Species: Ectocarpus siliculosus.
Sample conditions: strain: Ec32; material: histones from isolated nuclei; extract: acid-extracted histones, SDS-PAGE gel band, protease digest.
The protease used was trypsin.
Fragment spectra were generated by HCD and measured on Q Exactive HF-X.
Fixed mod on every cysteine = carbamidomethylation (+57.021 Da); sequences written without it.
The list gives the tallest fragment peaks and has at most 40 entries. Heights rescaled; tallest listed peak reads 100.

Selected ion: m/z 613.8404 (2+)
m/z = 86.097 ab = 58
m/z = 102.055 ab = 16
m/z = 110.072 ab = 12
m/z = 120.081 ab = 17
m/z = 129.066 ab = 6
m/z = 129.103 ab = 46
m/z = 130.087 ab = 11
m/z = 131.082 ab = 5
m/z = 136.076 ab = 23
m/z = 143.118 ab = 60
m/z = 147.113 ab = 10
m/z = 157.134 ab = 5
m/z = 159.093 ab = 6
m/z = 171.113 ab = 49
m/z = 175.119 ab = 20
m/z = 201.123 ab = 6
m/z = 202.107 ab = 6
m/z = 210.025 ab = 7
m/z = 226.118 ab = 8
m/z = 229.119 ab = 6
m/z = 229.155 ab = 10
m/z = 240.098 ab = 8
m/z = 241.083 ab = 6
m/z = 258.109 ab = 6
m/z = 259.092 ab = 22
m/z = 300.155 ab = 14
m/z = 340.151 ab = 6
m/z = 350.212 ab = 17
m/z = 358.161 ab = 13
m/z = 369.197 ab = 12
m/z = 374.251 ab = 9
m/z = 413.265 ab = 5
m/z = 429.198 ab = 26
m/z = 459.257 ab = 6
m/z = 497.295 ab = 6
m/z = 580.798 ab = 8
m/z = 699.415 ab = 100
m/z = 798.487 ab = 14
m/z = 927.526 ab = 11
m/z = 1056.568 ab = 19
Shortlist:
* AVEEVPQSLVR: 0.99
Calculated mass: 1225.6667 Da
Cleavages seen: 5 of 10
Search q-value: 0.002
Taxon: Ectocarpus siliculosus
Residues whose order the peaks leave open: A1-V2, P6-V10
Fragment assignments:
86.097,immonium L/I
102.055,immonium E
143.118,a2
171.113,b2
175.119,y1
201.123,int(SL)
226.118,int(PQ)
229.119,int(VE)
241.083,int(EE-H2O)
259.092,int(EE)
300.155,b3
340.151,int(VEE-H2O)
350.212,y6++
358.161,int(VEE)
429.198,b4
699.415,y6
798.487,y7
927.526,y8
1056.568,y9